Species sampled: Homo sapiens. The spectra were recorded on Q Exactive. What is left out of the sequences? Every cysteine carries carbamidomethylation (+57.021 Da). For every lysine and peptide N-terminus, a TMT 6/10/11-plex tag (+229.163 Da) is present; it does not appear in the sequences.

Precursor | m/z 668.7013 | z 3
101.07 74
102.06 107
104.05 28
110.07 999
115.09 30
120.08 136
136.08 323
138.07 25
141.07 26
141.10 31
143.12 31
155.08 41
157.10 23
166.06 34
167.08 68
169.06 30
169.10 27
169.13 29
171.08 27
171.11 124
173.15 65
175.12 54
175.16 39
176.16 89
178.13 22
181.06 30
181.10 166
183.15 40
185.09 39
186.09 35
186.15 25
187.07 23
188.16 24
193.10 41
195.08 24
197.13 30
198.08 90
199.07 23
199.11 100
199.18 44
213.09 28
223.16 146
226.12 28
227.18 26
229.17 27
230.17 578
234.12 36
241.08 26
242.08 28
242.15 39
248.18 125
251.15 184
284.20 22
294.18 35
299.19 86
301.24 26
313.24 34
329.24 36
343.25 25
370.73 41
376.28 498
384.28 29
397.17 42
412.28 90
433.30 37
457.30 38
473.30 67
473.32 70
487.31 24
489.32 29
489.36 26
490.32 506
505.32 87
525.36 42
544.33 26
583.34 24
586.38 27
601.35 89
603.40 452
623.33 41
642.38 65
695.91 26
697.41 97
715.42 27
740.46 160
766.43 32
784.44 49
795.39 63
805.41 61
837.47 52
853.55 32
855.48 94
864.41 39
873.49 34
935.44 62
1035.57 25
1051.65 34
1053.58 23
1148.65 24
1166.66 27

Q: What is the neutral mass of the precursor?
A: 2003.082 Da, found by subtracting 1.00728 from the m/z and multiplying the difference by 3.

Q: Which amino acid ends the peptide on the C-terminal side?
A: Lysine, i.e. K.

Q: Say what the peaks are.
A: 376.28 y1 | 490.32 y2 | 603.40 y3 | 740.46 y4 | 370.73 y4 2+ | 853.55 y5 | 1051.65 y7 | 397.17 b1 | 623.33 b3 | 795.39 b5 | 586.38 y3-NH3 | 412.28 b2-H3PO4 | 525.36 b3-H3PO4 | 697.41 b5-H3PO4 | 784.44 b6-H3PO4 | 864.41 b6-H2O | 855.48 b7-H3PO4 | 935.44 b7-H2O | 1053.58 b9-H3PO4 | 1166.66 b10-H3PO4 | 141.10 internal AP-CO | 143.12 internal LG-CO | 169.10 internal AP | 171.11 internal LG | 181.10 internal PT-H2O | 199.11 internal PT | 199.18 internal LL-CO | 223.16 internal LH-CO | 227.18 internal LL | 251.15 internal LH | 284.20 internal LLG | 110.07 imm H | 230.17 tag ion

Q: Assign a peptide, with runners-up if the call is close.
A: S[Phospho]LLGDSAPTLHLNK
Estimated probability: 99%

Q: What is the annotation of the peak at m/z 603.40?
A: The identity of the m/z 603.40 peak is y3: the last 3 residues (LNK), charge 1+.

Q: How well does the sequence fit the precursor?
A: The theoretical value, m/z 668.7026, yields a relative error of -1.9 ppm.

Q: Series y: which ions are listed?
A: y1, y2, y3, y4, y5 and y7.

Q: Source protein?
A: Arf-GAP domain and FG repeat-containing protein 1 (AGFG1, P52594), residues 162 to 175.